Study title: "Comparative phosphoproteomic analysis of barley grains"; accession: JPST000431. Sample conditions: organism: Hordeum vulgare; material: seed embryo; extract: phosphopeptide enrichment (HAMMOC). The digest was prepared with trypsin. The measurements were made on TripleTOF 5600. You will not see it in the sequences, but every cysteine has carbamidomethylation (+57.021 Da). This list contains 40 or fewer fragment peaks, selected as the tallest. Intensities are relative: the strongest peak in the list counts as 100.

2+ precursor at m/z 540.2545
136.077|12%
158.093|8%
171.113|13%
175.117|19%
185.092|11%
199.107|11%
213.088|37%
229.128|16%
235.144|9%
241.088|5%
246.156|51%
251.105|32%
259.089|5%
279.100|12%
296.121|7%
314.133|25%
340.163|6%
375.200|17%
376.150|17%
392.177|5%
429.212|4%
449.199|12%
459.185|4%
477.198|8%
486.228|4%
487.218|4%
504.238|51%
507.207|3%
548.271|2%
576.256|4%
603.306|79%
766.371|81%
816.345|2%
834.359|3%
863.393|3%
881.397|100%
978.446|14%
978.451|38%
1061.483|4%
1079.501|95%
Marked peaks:
136.08 imm Y
158.09 y1-NH3
171.11 a2
175.12 y1
185.09 internal PD-CO
199.11 b2
213.09 internal PD
229.13 y2-NH3
246.16 y2
259.09 internal EE
296.12 b3-H2O
314.13 b3
375.20 y3
376.15 internal PDY
392.18 internal YVE
449.20 a4
459.19 b4-H2O
477.20 b4
486.23 y4-H2O
487.22 y4-NH3
504.24 y4
507.21 internal DYVE
548.27 a5
576.26 b5
603.31 y5
766.37 y6
816.35 b7-H2O
834.36 b7
863.39 y7-H2O
881.40 y7
978.45 y8
1079.50 precursor
Best hit: TPDYVEEAR - 0.99
Formula: C46H70N12O18
Calculated monoisotopic mass: 1078.4931 Da
Precursor mass error: +1.2 ppm
Intensity explained: 90%
Bond coverage: 8 of 8
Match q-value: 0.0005
Order not fixed by the main ion series: none